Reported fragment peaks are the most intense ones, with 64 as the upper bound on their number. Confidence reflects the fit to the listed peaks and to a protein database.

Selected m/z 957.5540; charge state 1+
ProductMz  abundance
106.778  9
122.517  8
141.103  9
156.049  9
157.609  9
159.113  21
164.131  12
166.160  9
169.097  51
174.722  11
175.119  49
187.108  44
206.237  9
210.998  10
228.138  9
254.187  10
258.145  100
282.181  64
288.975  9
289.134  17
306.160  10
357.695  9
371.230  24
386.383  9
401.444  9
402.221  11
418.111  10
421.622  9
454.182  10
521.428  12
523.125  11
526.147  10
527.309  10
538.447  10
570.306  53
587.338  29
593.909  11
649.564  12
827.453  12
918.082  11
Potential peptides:
  SVALPAIMR, 0.99
Mods: none
Matched intensity: 60%
Bond coverage: 5 of 8
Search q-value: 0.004
Source protein: Talin-1 (TLN1, Q9Y490)
Taxon: Homo sapiens
Residues the ladder does not order: S1-V2, P5-I7
Fragment assignments: 141.103 int(PA-CO) | 159.113 a2 | 169.097 int(PA) | 175.119 y1 | 187.108 b2 | 258.145 b3 | 282.181 int(ALP) | 306.160 y2 | 371.230 b4 | 570.306 y5-NH3 | 587.338 y5

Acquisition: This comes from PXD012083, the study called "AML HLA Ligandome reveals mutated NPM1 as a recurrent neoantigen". Species sampled: Homo sapiens. Recorded for this sample: material: peripheral blood mononuclear cells; clinical group: acute myeloid leukemia; extract: HLA-bound peptides (immunoprecipitation). The workflow contained no protease digestion step. Ions fragmented via HCD.